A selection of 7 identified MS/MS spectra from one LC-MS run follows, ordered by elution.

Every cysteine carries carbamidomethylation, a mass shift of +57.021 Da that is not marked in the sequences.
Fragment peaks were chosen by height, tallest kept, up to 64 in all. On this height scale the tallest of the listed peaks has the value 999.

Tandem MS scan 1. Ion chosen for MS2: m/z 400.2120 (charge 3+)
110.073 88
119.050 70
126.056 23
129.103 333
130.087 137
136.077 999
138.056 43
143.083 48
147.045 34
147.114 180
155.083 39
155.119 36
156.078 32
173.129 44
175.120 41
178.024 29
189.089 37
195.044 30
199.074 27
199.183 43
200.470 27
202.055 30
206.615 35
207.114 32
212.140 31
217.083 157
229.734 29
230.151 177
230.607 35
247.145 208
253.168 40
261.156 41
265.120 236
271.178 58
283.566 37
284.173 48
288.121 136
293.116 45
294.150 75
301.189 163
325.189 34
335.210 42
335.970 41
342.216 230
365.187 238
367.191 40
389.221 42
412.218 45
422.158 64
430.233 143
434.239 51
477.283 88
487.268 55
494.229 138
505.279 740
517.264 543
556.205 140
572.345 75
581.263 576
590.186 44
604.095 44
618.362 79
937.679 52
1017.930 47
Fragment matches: [(147.114, "y1"), (294.150, "y2"), (365.187, "y3"), (494.229, "y4"), (581.263, "y5"), (271.178, "b3"), (342.216, "b4"), (505.279, "b5"), (618.362, "b6"), (129.103, "y1-H2O"), (130.087, "y1-NH3"), (230.151, "y2-CH4SO"), (301.189, "y3-CH4SO"), (430.233, "y4-CH4SO"), (517.264, "y5-CH4SO"), (253.168, "b3-H2O"), (325.189, "b4-NH3"), (487.268, "b5-H2O"), (477.283, "a5"), (143.083, "AA internal"), (189.089, "SE-CO internal"), (199.074, "SE-H2O internal"), (217.083, "SE internal"), (288.121, "SEA internal"), (136.077, "imm Y")]
Possible identities:
- KAAAYLSEAM(+15.99)K (99%)
Elemental formula: C52H87N13O17S
Calculated mass: 1197.6064 Da
Order not shown by the fragments: K1-A3

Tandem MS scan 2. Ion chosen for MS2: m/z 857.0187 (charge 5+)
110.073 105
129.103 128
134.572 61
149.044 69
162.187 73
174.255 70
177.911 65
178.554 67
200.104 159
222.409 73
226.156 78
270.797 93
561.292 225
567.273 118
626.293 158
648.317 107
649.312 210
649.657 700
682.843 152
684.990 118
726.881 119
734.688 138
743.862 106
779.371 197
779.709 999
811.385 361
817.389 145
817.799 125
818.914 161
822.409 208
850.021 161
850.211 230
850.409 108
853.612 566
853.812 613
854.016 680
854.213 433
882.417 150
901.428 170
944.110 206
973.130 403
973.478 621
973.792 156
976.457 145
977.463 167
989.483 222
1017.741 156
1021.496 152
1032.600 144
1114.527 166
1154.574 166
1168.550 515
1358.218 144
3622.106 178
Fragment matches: [(561.292, "y5"), (648.317, "y6"), (811.385, "y7"), (1154.574, "y10"), (818.914, "y15++"), (976.457, "y18++"), (1168.550, "y22++"), (779.371, "y22+++"), (200.104, "b2"), (1114.527, "b11"), (626.293, "b12++"), (682.843, "b13++"), (973.478, "b18++"), (649.312, "b18+++"), (882.417, "b25+++"), (901.428, "b26+++"), (944.110, "b27+++"), (973.130, "b28+++"), (129.103, "y1-H2O"), (853.612, "precursor-NH3^5"), (226.156, "KP internal"), (110.073, "imm H"), (853.812, "precursor-NH3^5 13C"), (854.016, "precursor-NH3^5 13C2"), (854.213, "precursor-NH3^5 13C3")]
Possible identities:
- AQQNTDKDAAAHLQTSHKPSAEDAEGQSPLSQKYSPSTEK (90%)
Elemental formula: C178H282N54O69
Calculated mass: 4280.0218 Da
Order not shown by the fragments: A1-Q2, Q3-A11, Q14-K18, P19-E22, D23-E25, P29-L30, S31-K33, P36-K40

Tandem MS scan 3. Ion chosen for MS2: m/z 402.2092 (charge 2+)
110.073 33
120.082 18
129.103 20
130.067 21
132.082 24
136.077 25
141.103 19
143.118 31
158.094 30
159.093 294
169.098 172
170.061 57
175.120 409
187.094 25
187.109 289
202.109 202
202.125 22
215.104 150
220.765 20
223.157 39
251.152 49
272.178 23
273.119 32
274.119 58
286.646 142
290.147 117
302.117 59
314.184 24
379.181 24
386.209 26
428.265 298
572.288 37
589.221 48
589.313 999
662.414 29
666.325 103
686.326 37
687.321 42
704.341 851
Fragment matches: [(175.120, "y1"), (290.147, "y2"), (589.313, "y4"), (704.341, "y5"), (215.104, "b2"), (158.094, "y1-NH3"), (273.119, "y2-NH3"), (386.209, "y3-NH3"), (572.288, "y4-NH3"), (286.646, "y4-NH3++"), (686.326, "y5-H2O"), (687.321, "y5-NH3"), (187.109, "a2"), (274.119, "DW-CO internal"), (302.117, "DW internal"), (159.093, "imm W")]
Possible identities:
- VDWLDR (95%)
Elemental formula: C36H54N10O11
Calculated mass: 802.3974 Da
Order not shown by the fragments: W3-L4

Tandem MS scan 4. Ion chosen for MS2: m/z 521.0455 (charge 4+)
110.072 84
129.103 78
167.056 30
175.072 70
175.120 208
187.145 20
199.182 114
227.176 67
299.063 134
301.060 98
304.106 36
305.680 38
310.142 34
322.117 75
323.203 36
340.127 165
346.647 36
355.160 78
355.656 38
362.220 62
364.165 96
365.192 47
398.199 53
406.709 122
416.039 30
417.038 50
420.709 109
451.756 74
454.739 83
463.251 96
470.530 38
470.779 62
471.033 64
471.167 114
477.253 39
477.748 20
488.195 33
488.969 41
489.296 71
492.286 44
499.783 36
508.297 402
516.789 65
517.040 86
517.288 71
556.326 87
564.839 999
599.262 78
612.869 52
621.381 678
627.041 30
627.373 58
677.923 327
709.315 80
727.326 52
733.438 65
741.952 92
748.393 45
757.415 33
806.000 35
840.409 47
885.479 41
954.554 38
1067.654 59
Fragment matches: [(175.120, "y1"), (489.296, "y3"), (323.203, "y4++"), (451.756, "y6++"), (508.297, "y7++"), (564.839, "y8++"), (621.381, "y9++"), (677.923, "y10++"), (741.952, "y11++"), (806.000, "y12++"), (627.041, "y14+++"), (470.530, "y14++++"), (492.286, "y15++++"), (340.127, "b3"), (471.167, "b4"), (599.262, "b5"), (727.326, "b6"), (364.165, "b6++"), (840.409, "b7"), (420.709, "b7++"), (477.253, "b8++"), (757.415, "y5-NH3"), (885.479, "y6-NH3"), (499.783, "y7-NH3++"), (556.326, "y8-NH3++"), (612.869, "y9-NH3++"), (733.438, "y11-NH3++"), (322.117, "b3-H2O"), (709.315, "b6-H2O"), (355.160, "b6-H2O++"), (355.656, "b6-NH3++"), (175.072, "a2"), (516.789, "precursor-NH3++++"), (199.182, "LL-CO internal"), (227.176, "LL internal"), (110.072, "imm H"), (470.779, "y14++++ 13C"), (471.033, "y14++++ 13C2"), (517.040, "precursor-NH3++++ 13C"), (517.288, "precursor-NH3++++ 13C2"), (627.373, "y14+++ 13C")]
Possible identities:
- DSHMKQLLLIQERWKR (99%)
Elemental formula: C92H153N29O24S
Calculated mass: 2080.1364 Da
Order not shown by the fragments: Q11-E12, W14-K15

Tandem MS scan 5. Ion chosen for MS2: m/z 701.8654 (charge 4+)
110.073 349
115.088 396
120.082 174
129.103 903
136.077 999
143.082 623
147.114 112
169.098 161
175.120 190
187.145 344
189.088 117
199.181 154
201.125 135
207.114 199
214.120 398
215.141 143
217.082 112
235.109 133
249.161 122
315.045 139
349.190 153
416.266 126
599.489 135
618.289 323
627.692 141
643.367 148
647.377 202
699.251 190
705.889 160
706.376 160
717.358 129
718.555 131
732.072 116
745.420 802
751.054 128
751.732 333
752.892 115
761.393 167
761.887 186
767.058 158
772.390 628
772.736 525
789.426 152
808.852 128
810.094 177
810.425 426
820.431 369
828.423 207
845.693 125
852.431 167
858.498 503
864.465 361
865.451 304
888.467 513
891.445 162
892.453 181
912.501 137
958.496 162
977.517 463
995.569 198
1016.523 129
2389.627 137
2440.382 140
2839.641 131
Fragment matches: [(175.120, "y1"), (416.266, "y3"), (745.420, "y6"), (858.498, "y7"), (995.569, "y8"), (820.431, "y14++"), (627.692, "y16+++"), (772.390, "y20+++"), (810.094, "y21+++"), (143.082, "b2"), (214.120, "b3"), (761.393, "y13-NH3++"), (115.088, "a2"), (110.073, "imm H"), (136.077, "imm Y"), (810.425, "y21+++ 13C")]
Possible identities:
- AAAYLSEAM(+15.99)KLTQSEQAHLSLELQR (90%)
Elemental formula: C120H198N34O41S
Calculated mass: 2803.4174 Da
Order not shown by the fragments: S6-M9, K10-L11, T12-A17, S20-E22, L23-Q24

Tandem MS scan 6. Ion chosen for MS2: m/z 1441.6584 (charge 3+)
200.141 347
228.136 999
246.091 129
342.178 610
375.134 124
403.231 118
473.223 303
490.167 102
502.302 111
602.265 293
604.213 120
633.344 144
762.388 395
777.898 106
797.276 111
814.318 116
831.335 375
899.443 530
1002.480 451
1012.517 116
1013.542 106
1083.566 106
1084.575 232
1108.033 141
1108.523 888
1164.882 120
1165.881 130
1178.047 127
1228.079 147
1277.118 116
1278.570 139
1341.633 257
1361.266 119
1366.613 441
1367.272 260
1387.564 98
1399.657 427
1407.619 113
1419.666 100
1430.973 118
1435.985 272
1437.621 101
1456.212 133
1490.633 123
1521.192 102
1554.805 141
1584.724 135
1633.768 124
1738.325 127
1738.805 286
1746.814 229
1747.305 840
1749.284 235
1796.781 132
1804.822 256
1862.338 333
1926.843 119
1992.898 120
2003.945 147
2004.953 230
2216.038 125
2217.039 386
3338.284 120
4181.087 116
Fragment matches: [(403.231, "y3"), (502.302, "y4"), (633.344, "y5"), (762.388, "y6"), (899.443, "y7"), (1012.517, "y8"), (1083.566, "y9"), (1554.805, "y13"), (777.898, "y13++"), (2003.945, "y17"), (1002.480, "y17++"), (1108.033, "y19++"), (1746.814, "y30++"), (228.136, "b2"), (342.178, "b3"), (473.223, "b4"), (602.265, "b5"), (831.335, "b7"), (814.318, "b7-NH3"), (200.141, "a2"), (1435.985, "precursor-NH3+++"), (246.091, "NM internal"), (375.134, "NME internal"), (490.167, "MEND internal"), (1747.305, "y30++ 13C"), (2004.953, "y17 13C")]
Possible identities:
- NLNMENDPNNEEIDEVTHPNGNYDTELQALHEMVQQK (90%)
Elemental formula: C179H276N52O69S2
Calculated mass: 4321.9128 Da
Order not shown by the fragments: N1-L2, N6-D7, P8-H18, P19-N20, G21-D24, T25-Q28, Q35-K37

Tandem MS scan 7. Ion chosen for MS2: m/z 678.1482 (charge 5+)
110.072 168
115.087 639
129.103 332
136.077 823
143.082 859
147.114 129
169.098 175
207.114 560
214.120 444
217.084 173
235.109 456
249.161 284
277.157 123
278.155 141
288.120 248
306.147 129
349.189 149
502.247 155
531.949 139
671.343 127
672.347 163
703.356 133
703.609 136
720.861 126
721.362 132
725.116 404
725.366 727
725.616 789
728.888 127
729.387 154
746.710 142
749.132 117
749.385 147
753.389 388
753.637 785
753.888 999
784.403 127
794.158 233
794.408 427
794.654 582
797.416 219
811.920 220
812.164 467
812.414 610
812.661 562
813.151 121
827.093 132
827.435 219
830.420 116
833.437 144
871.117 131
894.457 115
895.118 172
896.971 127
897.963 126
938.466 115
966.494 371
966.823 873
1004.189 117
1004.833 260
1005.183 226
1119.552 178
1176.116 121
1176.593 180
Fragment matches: [(147.114, "y1"), (278.155, "y2"), (502.247, "y4"), (672.347, "y11++"), (728.888, "y12++"), (797.416, "y13++"), (531.949, "y13+++"), (896.971, "y15++"), (1119.552, "y19++"), (746.710, "y19+++"), (1176.116, "y20++"), (784.403, "y20+++"), (827.093, "y21+++"), (894.457, "y23+++"), (966.494, "y25+++"), (1004.189, "y26+++"), (143.082, "b2"), (214.120, "b3"), (129.103, "y1-H2O"), (115.087, "a2"), (288.120, "SEA internal"), (306.147, "AAY internal"), (110.072, "imm H"), (136.077, "imm Y"), (729.387, "y12++ 13C"), (827.435, "y21+++ 13C"), (966.823, "y25+++ 13C")]
Possible identities:
- AAAYLSEAMKLTQSEQAHLSLELQRDSHMK (99%)
Elemental formula: C144H236N42O48S2
Calculated mass: 3385.6759 Da
Order not shown by the fragments: S6-E7, A8-M9, T12-E15, Q16-A17, S20-D26, S27-H28

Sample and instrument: The sample originates from Homo sapiens. Protein cleavage by trypsin. These are HCD spectra.